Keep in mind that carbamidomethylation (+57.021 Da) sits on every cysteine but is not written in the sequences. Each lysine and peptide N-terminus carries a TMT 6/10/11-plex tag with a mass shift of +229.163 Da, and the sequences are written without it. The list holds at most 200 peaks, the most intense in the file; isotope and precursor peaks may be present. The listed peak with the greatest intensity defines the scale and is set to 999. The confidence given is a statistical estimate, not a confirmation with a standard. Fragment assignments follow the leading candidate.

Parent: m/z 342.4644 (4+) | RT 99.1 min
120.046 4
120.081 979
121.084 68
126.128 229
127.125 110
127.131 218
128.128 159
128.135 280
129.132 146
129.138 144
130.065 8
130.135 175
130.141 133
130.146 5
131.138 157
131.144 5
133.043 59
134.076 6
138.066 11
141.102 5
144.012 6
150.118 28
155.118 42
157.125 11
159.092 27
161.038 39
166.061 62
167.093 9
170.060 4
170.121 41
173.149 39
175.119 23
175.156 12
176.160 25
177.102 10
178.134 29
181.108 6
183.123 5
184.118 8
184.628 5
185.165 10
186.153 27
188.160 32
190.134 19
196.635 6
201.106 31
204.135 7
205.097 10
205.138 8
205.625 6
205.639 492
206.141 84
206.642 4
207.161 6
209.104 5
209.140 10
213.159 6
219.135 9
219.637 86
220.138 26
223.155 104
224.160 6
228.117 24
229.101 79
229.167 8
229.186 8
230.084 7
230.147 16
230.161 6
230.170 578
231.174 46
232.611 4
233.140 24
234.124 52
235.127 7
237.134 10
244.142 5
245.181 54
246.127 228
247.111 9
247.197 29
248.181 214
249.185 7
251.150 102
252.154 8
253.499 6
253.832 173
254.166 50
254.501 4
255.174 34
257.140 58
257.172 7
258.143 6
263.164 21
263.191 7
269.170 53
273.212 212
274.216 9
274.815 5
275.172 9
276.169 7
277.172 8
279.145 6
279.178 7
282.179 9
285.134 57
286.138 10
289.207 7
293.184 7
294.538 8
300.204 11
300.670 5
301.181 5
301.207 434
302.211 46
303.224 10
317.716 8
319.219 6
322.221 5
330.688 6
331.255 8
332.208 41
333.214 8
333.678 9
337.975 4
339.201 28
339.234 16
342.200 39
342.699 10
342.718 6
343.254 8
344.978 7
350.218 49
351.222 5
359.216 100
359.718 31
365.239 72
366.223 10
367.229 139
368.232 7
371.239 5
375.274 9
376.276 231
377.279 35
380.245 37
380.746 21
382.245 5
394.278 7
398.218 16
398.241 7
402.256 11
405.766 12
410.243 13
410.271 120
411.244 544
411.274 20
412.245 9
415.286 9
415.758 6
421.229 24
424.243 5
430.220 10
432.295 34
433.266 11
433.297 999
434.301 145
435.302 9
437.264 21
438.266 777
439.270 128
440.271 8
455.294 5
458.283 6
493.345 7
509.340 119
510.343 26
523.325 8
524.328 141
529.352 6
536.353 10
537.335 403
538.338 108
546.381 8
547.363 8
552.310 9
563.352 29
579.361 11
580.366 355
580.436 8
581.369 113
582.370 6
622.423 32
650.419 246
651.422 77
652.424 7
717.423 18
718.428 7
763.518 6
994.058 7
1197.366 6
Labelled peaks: 120.081: Imm-F | 121.084: Imm-F isotope | 126.128: reporter | 127.125: reporter | 127.131: reporter | 128.128: reporter | 128.135: reporter | 129.132: reporter | 129.138: reporter | 130.135: reporter | 130.141: reporter | 130.146: reporter | 131.138: reporter | 131.144: reporter | 177.102: internal FG-CO | 185.165: internal VL-CO | 205.097: internal FG | 209.140: internal HV-CO | 213.159: internal VL | 219.637: b2++ | 220.138: b2++ isotope | 223.155: internal LH-CO | 224.160: internal LH-CO isotope | 230.170: intact tag | 231.174: intact tag isotope | 237.134: internal HV | 251.150: internal LH | 252.154: internal LH isotope | 257.140: internal HF-CO | 258.143: internal HF-CO isotope | 263.164: b5+++ | 269.170: b3++ | 273.212: a1 | 274.216: a1 isotope | 285.134: internal HF | 286.138: internal HF isotope | 301.207: b1 | 302.211: b1 isotope | 350.218: internal HVL | 351.222: internal HVL isotope | 359.216: y4++ | 359.718: y4++ isotope | 376.276: y1 | 377.279: y1 isotope | 398.218: internal LHF | 410.271: a2 | 411.274: a2 isotope | 415.286: y2-H2O | 415.758: y5++ | 433.297: y2 | 434.301: y2 isotope | 435.302: y2 2nd isotope | 438.266: b2 | 439.270: b2 isotope | 440.271: b2 2nd isotope | 509.340: a3 | 510.343: a3 isotope | 537.335: b3 | 538.338: b3 isotope | 580.366: y3 | 581.369: y3 isotope | 582.370: y3 2nd isotope | 622.423: a4 | 650.419: b4 | 651.422: b4 isotope | 652.424: b4 2nd isotope | 717.423: y4 | 718.428: y4 isotope
Top candidate: AHVLHFGK
Probability correct: 99%
Alternatives: none
Mods: only the fixed ones; Elemental formula: C59[13C]8H105N15[15N]2O13; Monoisotopic mass: 1365.8287 Da; Share of listed intensity explained: 70%; Bonds covered: 7 of 7; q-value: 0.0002; Precursor neutral mass: 1365.828 Da; Order taken from the database: none

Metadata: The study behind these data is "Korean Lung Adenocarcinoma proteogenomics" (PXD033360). The sample derives from Homo sapiens. The proteins underwent trypsin digestion. The mass spectrometer used was Q Exactive, with HCD as the fragmentation method.